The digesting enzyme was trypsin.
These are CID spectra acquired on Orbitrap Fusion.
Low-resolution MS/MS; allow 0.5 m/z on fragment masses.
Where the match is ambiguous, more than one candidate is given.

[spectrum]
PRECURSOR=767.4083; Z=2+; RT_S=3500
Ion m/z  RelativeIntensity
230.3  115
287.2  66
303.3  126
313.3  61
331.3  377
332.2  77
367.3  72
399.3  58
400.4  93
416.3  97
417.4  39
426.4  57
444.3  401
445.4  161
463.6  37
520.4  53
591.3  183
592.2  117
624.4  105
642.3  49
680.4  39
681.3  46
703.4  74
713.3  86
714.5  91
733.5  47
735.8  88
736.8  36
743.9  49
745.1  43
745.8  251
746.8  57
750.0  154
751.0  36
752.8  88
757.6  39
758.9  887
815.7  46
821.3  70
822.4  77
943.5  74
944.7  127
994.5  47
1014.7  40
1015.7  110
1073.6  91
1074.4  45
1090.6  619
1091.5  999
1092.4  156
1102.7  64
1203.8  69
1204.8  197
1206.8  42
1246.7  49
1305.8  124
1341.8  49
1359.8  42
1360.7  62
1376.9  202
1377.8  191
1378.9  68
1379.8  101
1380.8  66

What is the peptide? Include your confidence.
[+229.1629]-TLPTATEASGSNR, probability 99%

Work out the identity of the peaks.
y(5) (520.4); y(6) (591.3); y(8) (821.3); y(11) (1090.6); y(12) (1203.8); b(1) (331.3); b(2) (444.3); b(4) (642.3); b(5) (713.3); b(7) (943.5); b(8) (1014.7); b(12) (1359.8); y(7)-NH3 (703.4); b(2)-H2O (426.4); b(4)-H2O (624.4); b(12)-H2O (1341.8); a(1) (303.3); a(2) (416.3); y(11)-NH3 or a(9) (1073.6); b(2) iso1 (445.4)